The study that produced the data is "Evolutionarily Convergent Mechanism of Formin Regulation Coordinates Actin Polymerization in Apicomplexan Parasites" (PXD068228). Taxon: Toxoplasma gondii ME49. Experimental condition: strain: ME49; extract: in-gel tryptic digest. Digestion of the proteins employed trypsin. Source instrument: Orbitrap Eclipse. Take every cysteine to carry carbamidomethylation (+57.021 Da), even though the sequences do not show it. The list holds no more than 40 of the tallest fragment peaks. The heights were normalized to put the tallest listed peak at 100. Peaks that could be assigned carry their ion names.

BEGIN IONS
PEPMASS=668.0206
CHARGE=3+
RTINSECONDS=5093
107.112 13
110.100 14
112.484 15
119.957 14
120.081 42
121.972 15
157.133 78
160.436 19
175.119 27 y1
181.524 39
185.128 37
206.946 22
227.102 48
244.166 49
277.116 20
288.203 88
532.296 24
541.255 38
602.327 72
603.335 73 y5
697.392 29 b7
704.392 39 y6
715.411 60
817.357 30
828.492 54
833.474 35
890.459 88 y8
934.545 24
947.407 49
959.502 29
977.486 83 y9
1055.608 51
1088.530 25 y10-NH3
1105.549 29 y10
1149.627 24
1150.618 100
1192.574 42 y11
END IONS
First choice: QDAGVLLLSQSGETLDTVR
P(correct): 0.90
Runners-up: none in contention
Chemical formula: C84H144N24O32; Bonds covered: 8 of 18; From protein: glutamine--fructose-6-phosphate transaminase (isomerizing) (TGME49_231350, S8F2U3); Protein's organism: Toxoplasma gondii; Order taken from the database: Q1-L7, G12-E13, L15-V18